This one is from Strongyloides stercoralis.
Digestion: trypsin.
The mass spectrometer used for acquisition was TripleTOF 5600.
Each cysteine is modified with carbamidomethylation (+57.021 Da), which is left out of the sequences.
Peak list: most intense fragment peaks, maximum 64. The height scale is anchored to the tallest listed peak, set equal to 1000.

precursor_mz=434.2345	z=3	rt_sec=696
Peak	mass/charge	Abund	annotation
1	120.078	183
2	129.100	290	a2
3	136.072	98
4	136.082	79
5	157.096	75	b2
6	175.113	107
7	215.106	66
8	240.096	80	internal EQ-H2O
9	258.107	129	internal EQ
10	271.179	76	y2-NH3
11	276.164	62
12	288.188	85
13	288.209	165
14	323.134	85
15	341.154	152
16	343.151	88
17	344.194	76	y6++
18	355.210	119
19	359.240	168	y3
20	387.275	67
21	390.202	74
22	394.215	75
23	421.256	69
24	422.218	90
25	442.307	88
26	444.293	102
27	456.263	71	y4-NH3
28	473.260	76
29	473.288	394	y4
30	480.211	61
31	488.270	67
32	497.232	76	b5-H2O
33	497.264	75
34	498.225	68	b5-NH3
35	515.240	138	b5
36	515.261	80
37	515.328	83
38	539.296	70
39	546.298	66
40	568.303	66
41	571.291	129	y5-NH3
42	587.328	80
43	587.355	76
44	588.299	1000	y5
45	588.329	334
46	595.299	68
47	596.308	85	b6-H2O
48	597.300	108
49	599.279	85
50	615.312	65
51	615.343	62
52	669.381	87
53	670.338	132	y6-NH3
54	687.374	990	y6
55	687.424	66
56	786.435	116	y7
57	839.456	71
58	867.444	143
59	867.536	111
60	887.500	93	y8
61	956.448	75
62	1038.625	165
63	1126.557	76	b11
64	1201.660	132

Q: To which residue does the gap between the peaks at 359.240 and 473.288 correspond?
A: The observed gap, 114.048, agrees with the residue mass of asparagine (N), 114.043.

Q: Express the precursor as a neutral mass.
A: It is 1299.682 Da, since (m/z − 1.00728) × 3 gives that value.

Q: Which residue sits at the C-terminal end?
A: That is arginine (R).

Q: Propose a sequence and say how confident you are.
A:
* GVEQTVVDNALR | confident

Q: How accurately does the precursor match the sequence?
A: The calculated m/z comes out at 434.2334, for an error of +2.6 ppm.